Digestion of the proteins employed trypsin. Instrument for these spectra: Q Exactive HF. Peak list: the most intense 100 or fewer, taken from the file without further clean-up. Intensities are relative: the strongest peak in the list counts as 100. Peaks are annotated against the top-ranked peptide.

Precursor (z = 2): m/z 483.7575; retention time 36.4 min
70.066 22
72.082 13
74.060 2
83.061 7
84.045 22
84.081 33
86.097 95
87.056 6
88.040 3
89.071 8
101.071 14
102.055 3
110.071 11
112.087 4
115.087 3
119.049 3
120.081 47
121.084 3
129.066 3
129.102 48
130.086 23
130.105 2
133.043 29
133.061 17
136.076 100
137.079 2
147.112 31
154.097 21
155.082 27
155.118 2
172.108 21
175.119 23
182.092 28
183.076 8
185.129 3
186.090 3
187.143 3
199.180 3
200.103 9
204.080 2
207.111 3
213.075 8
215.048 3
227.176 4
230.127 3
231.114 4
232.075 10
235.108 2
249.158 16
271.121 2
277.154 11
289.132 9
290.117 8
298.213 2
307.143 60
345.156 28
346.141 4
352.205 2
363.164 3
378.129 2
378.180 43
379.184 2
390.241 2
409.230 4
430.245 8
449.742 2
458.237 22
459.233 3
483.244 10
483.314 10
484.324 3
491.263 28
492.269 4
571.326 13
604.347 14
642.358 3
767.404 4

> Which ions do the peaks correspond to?
147.112 → y1
307.143 → y2
378.180 → y3
491.263 → y4
604.347 → y5
767.404 → y6
200.103 → b2
363.164 → b3
129.102 → y1-H2O
130.086 → y1-NH3
289.132 → y2-H2O
290.117 → y2-NH3
182.092 → b2-H2O
183.076 → b2-NH3
345.156 → b3-H2O
346.141 → b3-NH3
458.237 → b4-H2O
571.326 → b5-H2O
642.358 → b6-H2O
101.071 → a1
172.108 → a2
185.129 → LA internal
199.180 → LL-CO internal
204.080 → AC(cam)-CO internal
207.111 → AY-CO internal
227.176 → LL internal
232.075 → AC(cam) internal
235.108 → AY internal
249.158 → YL-CO internal
277.154 → YL internal
298.213 → LLA internal
390.241 → YLL internal
84.045 → imm Q-NH3
84.081 → imm K-NH3
86.097 → imm L/I
133.043 → imm C(cam)
136.076 → imm Y
130.105 → y1-H2O isotope
137.079 → imm Y isotope
379.184 → y3 isotope
492.269 → y4 isotope

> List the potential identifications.
QAYLLAC(cam)K
Confidence in the match: 99%

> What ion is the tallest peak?
m/z: 136.076 | Ion: imm Y | Description: the immonium ion of tyrosine

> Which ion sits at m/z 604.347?
The peak at m/z 604.347 is y5: the last 5 residues (LLACK), charge 1+.